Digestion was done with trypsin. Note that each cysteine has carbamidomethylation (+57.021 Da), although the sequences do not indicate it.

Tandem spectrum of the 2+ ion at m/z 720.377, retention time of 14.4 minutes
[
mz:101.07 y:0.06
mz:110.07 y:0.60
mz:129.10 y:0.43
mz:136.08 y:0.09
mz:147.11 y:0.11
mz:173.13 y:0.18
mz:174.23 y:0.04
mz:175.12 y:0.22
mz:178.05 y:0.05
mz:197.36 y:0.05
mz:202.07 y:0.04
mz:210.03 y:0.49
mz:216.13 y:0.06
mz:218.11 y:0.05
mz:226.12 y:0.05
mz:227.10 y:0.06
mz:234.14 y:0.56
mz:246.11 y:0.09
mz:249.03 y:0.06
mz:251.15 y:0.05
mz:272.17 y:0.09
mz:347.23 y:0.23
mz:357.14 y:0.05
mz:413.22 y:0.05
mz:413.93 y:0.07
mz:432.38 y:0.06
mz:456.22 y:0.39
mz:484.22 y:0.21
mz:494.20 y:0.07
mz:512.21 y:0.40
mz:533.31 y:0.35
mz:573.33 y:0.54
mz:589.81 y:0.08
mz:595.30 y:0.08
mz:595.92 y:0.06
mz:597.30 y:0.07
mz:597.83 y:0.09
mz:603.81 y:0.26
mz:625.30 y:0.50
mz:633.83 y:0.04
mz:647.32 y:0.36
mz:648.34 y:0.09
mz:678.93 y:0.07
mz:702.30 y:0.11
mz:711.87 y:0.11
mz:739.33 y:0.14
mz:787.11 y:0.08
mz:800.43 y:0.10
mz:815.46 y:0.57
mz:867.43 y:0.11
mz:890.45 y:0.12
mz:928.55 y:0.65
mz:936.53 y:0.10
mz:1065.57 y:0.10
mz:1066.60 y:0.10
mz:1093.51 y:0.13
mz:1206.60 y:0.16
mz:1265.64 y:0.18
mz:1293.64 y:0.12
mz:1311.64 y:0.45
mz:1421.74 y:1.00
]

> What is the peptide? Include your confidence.
SGTEHINKPEISK
Match confidence: 0.99
Alternatives: none close

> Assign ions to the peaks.
110.07 -> immonium H; 129.10 -> y1-H2O+; 147.11 -> y1+; 216.13 -> y2-H2O+; 218.11 -> a3+; 227.10 -> internal PE; 234.14 -> y2+; 246.11 -> b3+; 251.15 -> internal HI; 347.23 -> y3+; 357.14 -> b4-H2O+; 484.22 -> a5+; 494.20 -> b5-H2O+; 512.21 -> b5+; 533.31 -> y9++; 573.33 -> y5+; 595.30 -> b11-NH3++; 597.30 -> a6+; 597.83 -> y10++; 603.81 -> b11++; 625.30 -> b6+; 647.32 -> b12++; 648.34 -> y11++; 711.87 -> p-NH3++; 739.33 -> b7+; 815.46 -> y7+; 867.43 -> b8+; 928.55 -> y8+; 1093.51 -> b10+; 1206.60 -> b11+; 1265.64 -> a12+; 1293.64 -> b12+

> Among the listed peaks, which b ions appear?
b3, b5, b6, b7, b8, b10, b11 and b12.

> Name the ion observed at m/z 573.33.
It is y5+ at m/z 573.33: the last 5 residues (PEISK), charge 1+.

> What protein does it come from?
Uncharacterized protein (ACA1_069950, L8HDY9), residues 11 to 23.